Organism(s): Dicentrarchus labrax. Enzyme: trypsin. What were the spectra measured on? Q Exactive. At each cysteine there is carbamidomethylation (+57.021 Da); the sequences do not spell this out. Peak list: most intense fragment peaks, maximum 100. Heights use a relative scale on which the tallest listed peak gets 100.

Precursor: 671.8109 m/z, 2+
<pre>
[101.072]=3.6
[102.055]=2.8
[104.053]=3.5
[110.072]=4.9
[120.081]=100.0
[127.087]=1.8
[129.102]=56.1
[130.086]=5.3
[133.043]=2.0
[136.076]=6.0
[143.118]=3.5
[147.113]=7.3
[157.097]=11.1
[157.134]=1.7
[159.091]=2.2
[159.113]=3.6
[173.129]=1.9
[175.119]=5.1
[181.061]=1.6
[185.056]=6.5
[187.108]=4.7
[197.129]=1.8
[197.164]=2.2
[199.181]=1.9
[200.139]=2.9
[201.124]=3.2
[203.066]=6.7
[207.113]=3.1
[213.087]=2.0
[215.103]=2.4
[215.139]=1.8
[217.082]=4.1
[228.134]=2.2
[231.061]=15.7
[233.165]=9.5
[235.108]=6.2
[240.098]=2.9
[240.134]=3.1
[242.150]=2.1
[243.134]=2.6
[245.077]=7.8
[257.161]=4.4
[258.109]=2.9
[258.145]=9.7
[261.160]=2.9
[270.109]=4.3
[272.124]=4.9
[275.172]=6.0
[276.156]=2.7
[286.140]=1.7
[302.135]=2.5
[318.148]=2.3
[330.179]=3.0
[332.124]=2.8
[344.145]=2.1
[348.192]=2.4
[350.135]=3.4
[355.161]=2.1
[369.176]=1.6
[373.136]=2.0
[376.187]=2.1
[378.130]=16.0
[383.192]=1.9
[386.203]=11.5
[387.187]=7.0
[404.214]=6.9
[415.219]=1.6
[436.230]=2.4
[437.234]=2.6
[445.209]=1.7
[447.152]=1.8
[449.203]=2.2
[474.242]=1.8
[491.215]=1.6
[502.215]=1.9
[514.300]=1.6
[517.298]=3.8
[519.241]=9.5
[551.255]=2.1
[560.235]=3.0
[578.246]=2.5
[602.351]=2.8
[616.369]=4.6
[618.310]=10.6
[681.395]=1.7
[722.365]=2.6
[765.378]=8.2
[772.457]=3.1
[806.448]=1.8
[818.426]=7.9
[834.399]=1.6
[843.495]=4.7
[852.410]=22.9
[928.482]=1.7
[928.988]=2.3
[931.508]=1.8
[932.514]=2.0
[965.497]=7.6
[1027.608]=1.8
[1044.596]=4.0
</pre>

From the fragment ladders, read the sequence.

The precursor m/z of 671.8109 at charge 2+ translates to a neutral mass of 1341.607 Da.

y series read C-terminus first; origin at water plus a proton (19.018):
y1 147.113: +128.095 = K
y2 275.172: +128.059 = Q
y3 404.214: +129.042 = E
y4 519.241: +115.027 = D
y5 618.310: +99.069 = V
y6 765.378: +147.068 = F
y7 852.410: +87.032 = S
y8 965.497: +113.087 = L/I
Last y ion to MH+: 377.12 = a gap (residues unknown)

b ladder (N-terminus first), start = proton (1.007):
b2 231.061: +230.054 = a mass that would fit D + D
b3 378.130: +147.069 = F
b4 491.215: +113.085 = L/I
b5 578.246: +87.031 = S

From these steps alone: <gap 230.054>FLSFVDEQK. Read L as L or I.

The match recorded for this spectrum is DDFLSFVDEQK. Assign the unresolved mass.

DD weighs 230.054, for the gap of 230.054.
Its calculated mass is 1341.609 Da, and the precursor gives 1341.607.

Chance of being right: 99%
Labelled peaks: 147.113 is y1, 275.172 is y2, 404.214 is y3, 519.241 is y4, 618.310 is y5, 765.378 is y6, 383.192 is y6++, 852.410 is y7, 965.497 is y8, 231.061 is b2, 378.130 is b3, 491.215 is b4, 578.246 is b5, 129.102 is y1-H2O, 130.086 is y1-NH3, 257.161 is y2-H2O, 258.145 is y2-NH3, 386.203 is y3-H2O, 387.187 is y3-NH3, 502.215 is y4-NH3, 834.399 is y7-H2O, 474.242 is y8-H2O++, 560.235 is b5-H2O, 203.066 is a2, 350.135 is a3, 173.129 is int LS-CO, 187.108 is int VD-CO, 201.124 is int LS, 207.113 is int SF-CO, 215.103 is int VD, 217.082 is int DE-CO, 233.165 is int FL-CO, 235.108 is int SF, 240.098 is int EQ-H2O, 245.077 is int DE, 258.109 is int EQ, 261.160 is int FL, 330.179 is int FLS-H2O, 344.145 is int VDE, 348.192 is int FLS, 373.136 is int DEQ, 376.187 is int DFL, 449.203 is int SFVD, 101.072 is immonium Q, 102.055 is immonium E, 120.081 is immonium F